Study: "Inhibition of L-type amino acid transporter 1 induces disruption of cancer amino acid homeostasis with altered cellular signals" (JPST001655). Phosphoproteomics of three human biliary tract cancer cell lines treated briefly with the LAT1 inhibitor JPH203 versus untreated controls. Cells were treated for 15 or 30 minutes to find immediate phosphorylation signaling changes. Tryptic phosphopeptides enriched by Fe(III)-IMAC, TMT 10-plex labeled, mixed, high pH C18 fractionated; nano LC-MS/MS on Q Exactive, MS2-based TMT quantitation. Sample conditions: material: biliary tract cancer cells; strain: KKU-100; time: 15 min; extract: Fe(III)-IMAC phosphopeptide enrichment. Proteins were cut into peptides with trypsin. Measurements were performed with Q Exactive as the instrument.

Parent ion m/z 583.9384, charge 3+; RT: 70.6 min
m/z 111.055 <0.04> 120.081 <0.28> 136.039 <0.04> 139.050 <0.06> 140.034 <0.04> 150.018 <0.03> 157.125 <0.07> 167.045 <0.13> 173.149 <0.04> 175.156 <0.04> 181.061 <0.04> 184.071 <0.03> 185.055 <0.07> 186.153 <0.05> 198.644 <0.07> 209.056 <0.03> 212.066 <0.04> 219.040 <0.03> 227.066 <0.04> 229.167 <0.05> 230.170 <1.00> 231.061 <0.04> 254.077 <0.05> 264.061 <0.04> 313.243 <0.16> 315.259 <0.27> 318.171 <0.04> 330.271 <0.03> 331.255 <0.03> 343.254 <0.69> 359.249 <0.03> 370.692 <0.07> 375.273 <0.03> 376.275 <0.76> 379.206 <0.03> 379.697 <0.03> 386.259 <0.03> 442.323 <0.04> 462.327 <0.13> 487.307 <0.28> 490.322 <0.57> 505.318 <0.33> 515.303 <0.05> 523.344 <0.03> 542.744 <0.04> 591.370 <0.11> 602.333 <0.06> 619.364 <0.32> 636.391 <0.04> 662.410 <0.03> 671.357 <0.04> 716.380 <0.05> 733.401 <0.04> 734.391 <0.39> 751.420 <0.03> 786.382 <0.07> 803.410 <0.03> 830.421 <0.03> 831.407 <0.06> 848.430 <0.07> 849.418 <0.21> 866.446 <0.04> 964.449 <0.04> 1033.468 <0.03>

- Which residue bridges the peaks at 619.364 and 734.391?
  The spacing of 115.027 matches aspartate (D), whose residue mass is 115.027.

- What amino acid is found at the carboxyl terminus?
  It is lysine (K).

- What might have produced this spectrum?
  (tmt)-LFEDDDS(ph)NEK(tmt) (almost certain)

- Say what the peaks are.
  - immonium F, 120.081
- whole tag, 230.170
- int DD, 231.061
- a1, 315.259
- b1, 343.254
- y1-NH3, 359.249
- y1, 376.275
- a2, 462.327
- y2-H2O, 487.307
- b2, 490.322
- y2, 505.318
- a3, 591.370
- y3-NH3, 602.333
- b3, 619.364
- b4-H2O, 716.380
- b4, 734.391
- y5-H3PO4, 803.410
- b5-H2O, 831.407
- b5, 849.418
- b6, 964.449
- b7-H3PO4, 1033.468

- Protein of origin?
  17S U2 SnRNP complex component HTATSF1 (HTATSF1, O43719), residues 696 to 705.

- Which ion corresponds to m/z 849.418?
  m/z: 849.418 | Ion: b5 | Description: the first 5 residues (LFEDD), charge 1+